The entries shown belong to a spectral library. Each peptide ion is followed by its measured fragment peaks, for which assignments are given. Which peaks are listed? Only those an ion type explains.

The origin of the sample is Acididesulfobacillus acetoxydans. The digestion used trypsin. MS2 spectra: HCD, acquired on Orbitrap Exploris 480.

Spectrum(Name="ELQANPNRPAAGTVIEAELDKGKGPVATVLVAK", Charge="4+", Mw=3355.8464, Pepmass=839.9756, mz=[101.0715,129.1030,147.1140,197.1297,200.1045,215.1401,218.1515,225.1245,242.1503,243.1353,317.2199,353.1838,371.1945,424.2216,442.2326,538.2636,556.2766,634.4170,646.7234,651.8330,691.9257,748.4648,748.9686,812.9818,835.4753,835.7220,835.9706,848.5089,897.5861,913.0318,934.5413,954.6054,969.5728,972.5563,976.5430,996.2361,1038.9252,1098.1479,1139.7285,1217.6975], intensity=[29,11,6,16,6,40,12,15,7,15,7,52,21,17,11,11,11,13,8,8,6,6,8,11,7,22,24,26,7,38,100,20,36,51,7,67,43,8,11,8], label=["Q immonium","y1-H2O+","y1+","int. PV","int. QA","a2+","y2+","b2-H2O+","int. LQ","b2+","y3+","b3-H2O+","b3+","b4-H2O+","b4+","b5-H2O+","b5+","y13++","y19+++","b13-H2O++","y14++","y15++","y15++ 13C","y16++","precursor-H2O++++","precursor-NH3++++","precursor-NH3++++ 13C","y17++","y9+","y18++","y28+++","y10+","y19++","y29+++","b29+++","y30+++","y31+++","y22++","y12+","y25++"])
Confidence in the match: confident

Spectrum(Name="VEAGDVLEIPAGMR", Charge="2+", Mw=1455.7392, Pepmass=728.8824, mz=[102.0557,104.0530,175.1198,201.1244,215.1385,229.1197,243.1365,244.0939,300.1569,342.2021,343.1613,373.1357,454.1966,472.2075,514.2462,531.2736,543.2794,571.2767,644.3604,684.3552,755.3864,773.4017,868.4693,886.4867,985.5562,1100.5814,1157.6044,1228.6450], intensity=[7,4,17,34,4,54,5,10,11,5,7,6,11,21,10,76,7,6,37,8,4,62,5,100,27,16,41,50], label=["E immonium","M immonium","y1+","a2+","int. LE-CO","b2+","int. LE","int. AGD","b3+","int. VLE","int. AGDV","int. EAGD","b5-H2O+","b5+","y5-NH3+","y5+","a6+","b6+","y6+","b7+","y7-H2O+","y7+","y8-H2O+","y8+","y9+","y10+","y11+","y12+"])
Confidence in the match: confident

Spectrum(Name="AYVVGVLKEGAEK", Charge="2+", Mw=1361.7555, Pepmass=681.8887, mz=[102.0559,129.1032,130.0872,136.0765,147.1137,171.1501,199.1451,207.1137,235.1090,334.1784,404.2164,465.7701,490.2673,515.3093,533.2594,564.8383,646.3756,661.3552,774.4461,873.5128,930.5303,1029.5983], intensity=[12,42,6,17,20,28,14,43,100,61,10,17,14,33,12,29,11,16,30,12,86,61], label=["E immonium","y1-H2O+","y1-NH3+","Y immonium","y1+","int. VV-CO","int. VV","a2+","b2+","b3+","y4+","y9++","b5+","y10++","y5+","y11++","y12++","y6+","y7+","y8+","y9+","y10+"])
Confidence in the match: confident

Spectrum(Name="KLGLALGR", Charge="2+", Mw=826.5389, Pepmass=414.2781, mz=[101.1078,112.0877,175.1202,214.1932,224.1775,225.1619,232.1430,242.1521,242.1889,345.2269,399.2343,405.7693,416.2635,529.3444,586.3699,699.4551], intensity=[7,3,9,2,4,4,2,3,5,3,3,9,14,7,100,78], label=["a1+","R-NH3 immonium","y1+","a2+","b2-H2O+","b2-NH3+","y2+","int. GLA","b2+","y3+","y4-NH3+","precursor-NH3++","y4+","y5+","y6+","y7+"])
Confidence in the match: confident

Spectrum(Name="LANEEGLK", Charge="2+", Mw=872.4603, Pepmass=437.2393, mz=[102.0562,129.1029,130.0868,147.1136,157.1345,185.1294,244.0942,260.1997,317.2202,428.2522,430.1592,446.2628,557.3010,575.3050,597.2565,671.3397,672.3204,689.3498,743.3628,760.3873], intensity=[4,40,10,18,54,29,5,3,16,4,10,16,3,14,3,3,12,95,10,100], label=["E immonium","y1-H2O+","y1-NH3+","y1+","a2+","b2+","int. NE","y2+","y3+","y4-H2O+","int. NEEG","y4+","y5-H2O+","y5+","b6-NH3+","y6-H2O+","y6-NH3+","y6+","y7-NH3+","y7+"])
Confidence in the match: confident